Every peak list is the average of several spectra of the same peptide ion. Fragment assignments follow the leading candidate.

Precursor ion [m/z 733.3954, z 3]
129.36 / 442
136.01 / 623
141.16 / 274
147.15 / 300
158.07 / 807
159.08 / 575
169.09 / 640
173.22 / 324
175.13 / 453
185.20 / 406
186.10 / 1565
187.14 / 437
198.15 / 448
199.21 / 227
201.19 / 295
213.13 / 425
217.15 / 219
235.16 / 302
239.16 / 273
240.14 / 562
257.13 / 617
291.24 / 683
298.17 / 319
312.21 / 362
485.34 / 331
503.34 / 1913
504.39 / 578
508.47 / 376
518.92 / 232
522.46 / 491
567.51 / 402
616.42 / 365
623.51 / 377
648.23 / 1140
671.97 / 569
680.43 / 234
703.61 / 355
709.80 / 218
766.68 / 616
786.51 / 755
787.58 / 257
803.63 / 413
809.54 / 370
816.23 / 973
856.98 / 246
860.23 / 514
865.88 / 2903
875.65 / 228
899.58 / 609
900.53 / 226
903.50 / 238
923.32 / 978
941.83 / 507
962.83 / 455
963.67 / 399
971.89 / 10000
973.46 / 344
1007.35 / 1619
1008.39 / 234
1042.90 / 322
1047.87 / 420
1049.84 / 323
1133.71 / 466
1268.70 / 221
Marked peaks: 175.13 y(1); 522.46 y(4); 623.51 y(5); 312.21 y(5)(2+); 786.51 y(6); 899.58 y(7); 1133.71 y(9); 567.51 y(9)(2+); 766.68 y(12)(2+); 816.23 y(13)(2+); 865.88 y(14)(2+); 923.32 y(15)(2+); 971.89 y(16)(2+); 648.23 y(16)(3+); 1007.35 y(17)(2+); 186.10 b(2); 257.13 b(3); 169.09 b(2)-17; 239.16 b(3)-18; 240.14 b(3)-17; 158.07 a(2) or y(1)-17; 787.58 y(6) 13C; 900.53 y(7) 13C
Best hit: NAAPDVVIREPHLYTFSLR (99%)
Chemical formula: C100H156N28O28
Calculated mass: 2197.1644 Da
Matched intensity: 62%
Bonds covered: 12 of 18

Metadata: The sample is from Zea mays. MS/MS fragmentation: HCD. Fragments were measured at unit resolution, so match them within 0.5 m/z.